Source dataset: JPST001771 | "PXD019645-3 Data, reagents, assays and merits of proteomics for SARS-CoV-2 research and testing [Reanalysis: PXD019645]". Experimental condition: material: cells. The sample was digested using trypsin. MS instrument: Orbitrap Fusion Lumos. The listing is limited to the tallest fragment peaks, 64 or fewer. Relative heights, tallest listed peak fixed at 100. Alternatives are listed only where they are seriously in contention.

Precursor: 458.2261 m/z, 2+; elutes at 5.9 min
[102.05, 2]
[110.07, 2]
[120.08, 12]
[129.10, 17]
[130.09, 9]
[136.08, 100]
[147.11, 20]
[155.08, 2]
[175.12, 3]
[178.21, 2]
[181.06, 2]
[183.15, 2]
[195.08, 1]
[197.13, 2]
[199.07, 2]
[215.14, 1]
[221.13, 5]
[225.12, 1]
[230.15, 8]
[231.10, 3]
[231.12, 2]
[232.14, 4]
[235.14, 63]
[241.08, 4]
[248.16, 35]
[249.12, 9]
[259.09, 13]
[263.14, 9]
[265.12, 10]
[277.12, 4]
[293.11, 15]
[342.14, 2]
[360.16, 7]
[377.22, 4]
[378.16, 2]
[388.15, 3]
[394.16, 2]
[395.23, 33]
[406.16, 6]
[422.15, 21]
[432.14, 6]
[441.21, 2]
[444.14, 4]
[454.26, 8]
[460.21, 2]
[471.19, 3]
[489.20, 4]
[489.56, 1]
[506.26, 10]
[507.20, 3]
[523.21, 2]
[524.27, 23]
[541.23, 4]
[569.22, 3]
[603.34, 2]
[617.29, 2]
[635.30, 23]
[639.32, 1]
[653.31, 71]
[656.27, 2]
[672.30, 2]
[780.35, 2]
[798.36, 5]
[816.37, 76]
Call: VYEEFTK (confidence 99%)
Modifications: none
Chemical formula: C43H62N8O14
Monoisotopic mass: 914.4385 Da
Cleavages seen: 6 of 6
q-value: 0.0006
Order not fixed by the main ion series: none
Peak annotations:
[102.05, 2] "imm. E"
[110.07, 2] "n/a"
[120.08, 12] "imm. F"
[129.10, 17] "y1-H2O"
[130.09, 9] "y1-NH3"
[136.08, 100] "imm. Y"
[147.11, 20] "y1"
[155.08, 2] "n/a"
[175.12, 3] "n/a"
[178.21, 2] "n/a"
[181.06, 2] "n/a"
[183.15, 2] "n/a"
[195.08, 1] "n/a"
[197.13, 2] "n/a"
[199.07, 2] "n/a"
[215.14, 1] "n/a"
[221.13, 5] "int. FT-CO"
[225.12, 1] "n/a"
[230.15, 8] "y2-H2O"
[231.10, 3] "int. EE-CO"
[231.12, 2] "n/a"
[232.14, 4] "n/a"
[235.14, 63] "a2"
[241.08, 4] "int. EE-H2O"
[248.16, 35] "y2"
[249.12, 9] "int. FT"
[259.09, 13] "int. EE"
[263.14, 9] "b2"
[265.12, 10] "int. YE-CO"
[277.12, 4] "int. EF"
[293.11, 15] "int. YE"
[342.14, 2] "n/a"
[360.16, 7] "int. EFT-H2O"
[377.22, 4] "y3-H2O"
[378.16, 2] "int. EFT"
[388.15, 3] "int. EEF-H2O"
[394.16, 2] "n/a"
[395.23, 33] "y3"
[406.16, 6] "int. EEF"
[422.15, 21] "int. YEE"
[432.14, 6] "n/a"
[441.21, 2] "n/a"
[444.14, 4] "n/a"
[454.26, 8] "n/a"
[460.21, 2] "n/a"
[471.19, 3] "n/a"
[489.20, 4] "n/a"
[489.56, 1] "n/a"
[506.26, 10] "y4-H2O"
[507.20, 3] "n/a"
[523.21, 2] "n/a"
[524.27, 23] "y4"
[541.23, 4] "n/a"
[569.22, 3] "int. YEEF"
[603.34, 2] "n/a"
[617.29, 2] "n/a"
[635.30, 23] "y5-H2O"
[639.32, 1] "n/a"
[653.31, 71] "y5"
[656.27, 2] "n/a"
[672.30, 2] "n/a"
[780.35, 2] "n/a"
[798.36, 5] "y6-H2O"
[816.37, 76] "y6"